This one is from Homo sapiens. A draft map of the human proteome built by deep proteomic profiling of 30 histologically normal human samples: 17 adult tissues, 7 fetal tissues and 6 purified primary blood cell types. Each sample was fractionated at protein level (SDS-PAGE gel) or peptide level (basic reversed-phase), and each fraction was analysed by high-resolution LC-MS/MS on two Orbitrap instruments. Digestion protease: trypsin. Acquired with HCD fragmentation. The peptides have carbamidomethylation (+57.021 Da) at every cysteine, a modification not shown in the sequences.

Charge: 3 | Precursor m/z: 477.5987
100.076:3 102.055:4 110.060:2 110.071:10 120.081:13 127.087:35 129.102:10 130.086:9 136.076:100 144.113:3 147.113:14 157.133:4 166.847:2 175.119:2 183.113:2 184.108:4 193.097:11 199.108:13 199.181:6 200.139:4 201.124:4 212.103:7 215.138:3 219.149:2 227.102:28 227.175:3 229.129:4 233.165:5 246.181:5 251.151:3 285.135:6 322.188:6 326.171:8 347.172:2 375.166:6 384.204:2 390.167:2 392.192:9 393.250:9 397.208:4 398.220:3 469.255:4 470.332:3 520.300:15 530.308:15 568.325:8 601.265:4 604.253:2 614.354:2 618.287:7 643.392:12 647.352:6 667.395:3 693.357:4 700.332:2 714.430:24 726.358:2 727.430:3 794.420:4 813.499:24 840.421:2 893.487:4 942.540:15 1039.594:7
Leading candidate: [Carbamyl]-KGYPEVALHFVK
Confidence in the match: high
Mods: carbamylation on the N-terminus | Chemical formula: C68H103N17O17 | Theoretical neutral mass: 1429.7718 Da | Error: +1.7 ppm | Share of listed intensity explained: 76% | Taxon: Homo sapiens | Residues whose order the peaks leave open: K1-G2
Fragment assignments: 147.11 = y1+, 246.18 = y2+, 393.25 = y3+, 530.31 = y4+, 643.39 = y5+, 714.43 = y6+, 813.50 = y7+, 942.54 = y8+, 1039.59 = y9+, 520.30 = y9++, 229.13 = b2+, 392.19 = b3+, 618.29 = b5+, 129.10 = y1-H2O+, 130.09 = y1-NH3+, 212.10 = b2-NH3+, 375.17 = b3-NH3+, 601.27 = b5-NH3+, 700.33 = b6-NH3+, 144.11 = a1+, 199.11 = int. PE-CO, 227.10 = int. PE, 251.15 = int. LH, 285.14 = int. HF, 322.19 = int. ALH, 326.17 = int. PEV, 384.20 = int. HFV, 390.17 = int. YPE, 397.21 = int. PEVA, 398.22 = int. LHF, 469.26 = int. ALHF, 647.35 = int. PEVALH, 102.06 = E immonium, 110.07 = H immonium, 120.08 = F immonium, 136.08 = Y immonium